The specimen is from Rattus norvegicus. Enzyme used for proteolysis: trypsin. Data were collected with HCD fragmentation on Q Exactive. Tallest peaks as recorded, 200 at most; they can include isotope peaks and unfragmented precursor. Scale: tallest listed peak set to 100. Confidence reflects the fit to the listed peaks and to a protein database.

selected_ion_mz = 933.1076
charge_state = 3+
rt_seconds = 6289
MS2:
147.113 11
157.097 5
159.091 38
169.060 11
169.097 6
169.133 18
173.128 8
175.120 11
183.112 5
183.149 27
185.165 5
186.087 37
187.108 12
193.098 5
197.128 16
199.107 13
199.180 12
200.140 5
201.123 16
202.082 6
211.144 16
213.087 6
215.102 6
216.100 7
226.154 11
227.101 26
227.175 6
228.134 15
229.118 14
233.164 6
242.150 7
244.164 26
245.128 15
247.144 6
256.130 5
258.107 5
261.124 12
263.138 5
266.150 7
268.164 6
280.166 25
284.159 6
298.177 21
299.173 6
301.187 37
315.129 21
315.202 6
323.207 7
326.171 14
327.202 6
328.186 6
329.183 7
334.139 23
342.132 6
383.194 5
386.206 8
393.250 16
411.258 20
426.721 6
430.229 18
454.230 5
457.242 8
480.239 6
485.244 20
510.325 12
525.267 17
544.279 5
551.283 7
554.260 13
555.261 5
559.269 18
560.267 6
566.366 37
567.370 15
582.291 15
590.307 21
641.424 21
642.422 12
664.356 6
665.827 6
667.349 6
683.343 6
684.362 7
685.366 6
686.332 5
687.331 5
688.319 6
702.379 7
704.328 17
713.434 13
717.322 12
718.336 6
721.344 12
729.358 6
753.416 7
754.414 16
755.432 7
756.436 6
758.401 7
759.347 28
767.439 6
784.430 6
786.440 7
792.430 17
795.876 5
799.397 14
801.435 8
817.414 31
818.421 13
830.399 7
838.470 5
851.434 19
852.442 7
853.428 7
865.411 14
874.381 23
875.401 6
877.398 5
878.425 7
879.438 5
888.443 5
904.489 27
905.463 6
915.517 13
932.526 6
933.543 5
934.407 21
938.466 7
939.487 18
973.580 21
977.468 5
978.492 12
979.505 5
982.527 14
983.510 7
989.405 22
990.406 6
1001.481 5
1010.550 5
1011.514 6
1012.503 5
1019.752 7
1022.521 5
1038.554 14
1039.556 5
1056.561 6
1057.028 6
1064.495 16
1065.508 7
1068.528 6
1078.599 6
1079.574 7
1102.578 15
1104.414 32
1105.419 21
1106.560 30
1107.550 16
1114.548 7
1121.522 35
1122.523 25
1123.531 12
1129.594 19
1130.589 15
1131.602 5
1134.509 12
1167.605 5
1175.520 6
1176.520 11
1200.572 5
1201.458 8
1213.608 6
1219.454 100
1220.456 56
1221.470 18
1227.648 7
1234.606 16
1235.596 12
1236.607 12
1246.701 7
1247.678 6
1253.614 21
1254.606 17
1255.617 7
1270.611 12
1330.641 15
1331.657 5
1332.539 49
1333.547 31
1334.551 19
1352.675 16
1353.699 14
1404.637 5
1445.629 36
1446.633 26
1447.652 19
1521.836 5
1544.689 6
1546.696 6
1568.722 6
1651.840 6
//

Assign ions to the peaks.
1219.454 = y11 | 1220.456 = y11 iso1 | 1332.539 = y12 | 301.187 = y3 | 186.087 = b2 | 1445.629 = y13 | 1104.414 = y10 | 1333.547 = y12 iso1 | 1106.560 = b11 | 759.347 = y7 | 1446.633 = y13 iso1 | 244.164 = y2 | 874.381 = y8 | 989.405 = y9 | 1253.614 = b12 | 315.129 = b3 | 1105.419 = y10 iso1 | 1334.551 = y12 iso2 | 430.229 = y4 | 559.269 = y5 | 525.267 = b5 | 1352.675 = b13 | 582.291 = b6 | 865.411 = b9 | 1236.607 = b12-NH3 | 978.492 = b10 | 147.113 = y1 | 226.154 = y2-H2O | 169.060 = b2-NH3 | 1201.458 = y11-H2O | 551.283 = PLGPDA internal | 268.164 = PLG internal | 990.406 = y9 iso1 | 1544.689 = y14 | 560.267 = y5 iso1 | 688.319 = y6 | 284.159 = y3-NH3 | 383.194 = LGPD internal

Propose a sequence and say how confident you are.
{"GQEPLGPDALQFVLLDDDDAEEEGPK": "confident, 99%"}

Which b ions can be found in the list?
b2, b3, b5, b6, b9, b10, b11, b12 and b13.

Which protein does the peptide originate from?
Ribosome quality control complex subunit TCF25 (Tcf25, A0A8I6ASZ5), residues 15 to 40 (shared; other genes: 1).

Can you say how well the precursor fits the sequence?
The error is +1.1 ppm, given a calculated m/z of 933.1065.